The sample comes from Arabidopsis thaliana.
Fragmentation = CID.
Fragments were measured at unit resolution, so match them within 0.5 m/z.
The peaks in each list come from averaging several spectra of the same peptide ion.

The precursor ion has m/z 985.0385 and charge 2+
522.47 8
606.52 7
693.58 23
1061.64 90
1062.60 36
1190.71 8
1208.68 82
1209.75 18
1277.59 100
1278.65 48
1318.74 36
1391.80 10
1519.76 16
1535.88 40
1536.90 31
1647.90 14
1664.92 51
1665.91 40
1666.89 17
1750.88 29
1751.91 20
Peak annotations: 522.47 (y2); 1535.88 (y12); 1061.64 (b7); 1277.59 (b9); 1190.71 (y9-NH3); 1318.74 (y10-NH3); 606.52 (a3); 1062.60 (b7 M+1); 1278.65 (b9 M+1); 1536.90 (y12 M+1)
Likeliest peptide: (itraq8)-ESLQPSDTDLGAK(itraq8)
ID confidence: good, 90%
Other candidates: nothing close
Mods: an iTRAQ 8-plex tag on the N-terminus and an iTRAQ 8-plex tag on K13
Monoisotopic mass: 1968.0625 Da
Explained intensity: 56%
Order taken from the database: S2-D7, T8-D9, L10-G11, A12-K13